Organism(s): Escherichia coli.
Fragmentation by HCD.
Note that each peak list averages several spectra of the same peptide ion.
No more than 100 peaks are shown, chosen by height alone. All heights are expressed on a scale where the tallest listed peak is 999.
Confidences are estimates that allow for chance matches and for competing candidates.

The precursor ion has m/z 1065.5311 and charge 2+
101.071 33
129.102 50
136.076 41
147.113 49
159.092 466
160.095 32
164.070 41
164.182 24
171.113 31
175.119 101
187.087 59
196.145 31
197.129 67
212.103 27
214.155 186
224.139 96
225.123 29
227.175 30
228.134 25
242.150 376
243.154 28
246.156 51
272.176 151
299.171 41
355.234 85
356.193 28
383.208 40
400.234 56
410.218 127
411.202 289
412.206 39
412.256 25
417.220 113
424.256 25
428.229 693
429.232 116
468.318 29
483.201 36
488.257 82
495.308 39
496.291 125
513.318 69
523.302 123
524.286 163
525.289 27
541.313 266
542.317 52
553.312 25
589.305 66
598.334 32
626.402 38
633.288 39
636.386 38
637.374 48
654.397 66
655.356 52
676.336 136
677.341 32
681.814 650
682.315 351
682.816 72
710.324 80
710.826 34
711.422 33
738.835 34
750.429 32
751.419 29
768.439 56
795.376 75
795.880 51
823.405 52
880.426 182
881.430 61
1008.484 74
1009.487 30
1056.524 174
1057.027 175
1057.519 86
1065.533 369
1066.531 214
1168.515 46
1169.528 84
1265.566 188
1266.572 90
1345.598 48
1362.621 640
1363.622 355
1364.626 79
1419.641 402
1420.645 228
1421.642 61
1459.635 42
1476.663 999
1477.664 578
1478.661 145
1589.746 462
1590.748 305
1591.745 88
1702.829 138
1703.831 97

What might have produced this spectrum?
QLWILGGPPC[+57.0215]QGFSTAGNAR
Assignment confidence: high, 99%

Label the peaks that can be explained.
{"101.071": "a1", "159.092": "imm. W", "160.095": "imm. W+i", "171.113": "int. LG", "175.119": "y1", "212.103": "int. GGP", "214.155": "a2", "224.139": "b2-H2O", "225.123": "b2-NH3", "227.175": "int. IL", "228.134": "int. LGG", "242.150": "b2", "243.154": "b2+i", "246.156": "y2", "400.234": "a3", "410.218": "b3-H2O", "411.202": "b3-NH3", "412.206": "b3-NH3+i", "417.220": "y4", "428.229": "b3", "429.232": "b3+i", "483.201": "int. PPC[+57.0215]Q", "488.257": "y5", "513.318": "a4", "523.302": "b4-H2O", "524.286": "b4-NH3", "525.289": "b4-NH3+i", "541.313": "b4", "542.317": "b4+i", "589.305": "y6", "626.402": "a5", "633.288": "y12(2+)", "636.386": "b5-H2O", "637.374": "b5-NH3", "654.397": "b5", "676.336": "y7", "677.341": "y7+i", "681.814": "y13(2+)", "682.315": "y13(2+)+i", "682.816": "y13(2+)+2i", "710.324": "y14(2+)", "710.826": "y14(2+)+i", "711.422": "b6", "738.835": "y15(2+)", "750.429": "b7-H2O", "751.419": "b7-NH3", "768.439": "b7", "795.376": "y16(2+)", "795.880": "y16(2+)+i", "823.405": "y8", "880.426": "y9", "881.430": "y9+i", "1008.484": "y10", "1009.487": "y10+i", "1056.524": "precursor-H2O(2+)", "1057.027": "precursor-H2O(2+)+i", "1057.519": "precursor-H2O(2+)+2i", "1065.533": "precursor(2+)", "1168.515": "y11", "1265.566": "y12", "1266.572": "y12+i", "1345.598": "y13-NH3", "1362.621": "y13", "1363.622": "y13+i", "1364.626": "y13+2i", "1419.641": "y14", "1420.645": "y14+i", "1421.642": "y14+2i", "1459.635": "y15-NH3", "1476.663": "y15", "1477.664": "y15+i", "1478.661": "y15+2i", "1589.746": "y16", "1590.748": "y16+i", "1591.745": "y16+2i", "1702.829": "y17", "1703.831": "y17+i"}

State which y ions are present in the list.
y1, y2, y4, y5, y6, y7, y8, y9, y10, y11, y12, y13, y14, y15, y16 and y17.

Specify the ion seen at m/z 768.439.
Assignment for m/z 768.439: b7, i.e. the first 7 residues (QLWILGG), charge 1+.

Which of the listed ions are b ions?
b2, b3, b4, b5, b6 and b7.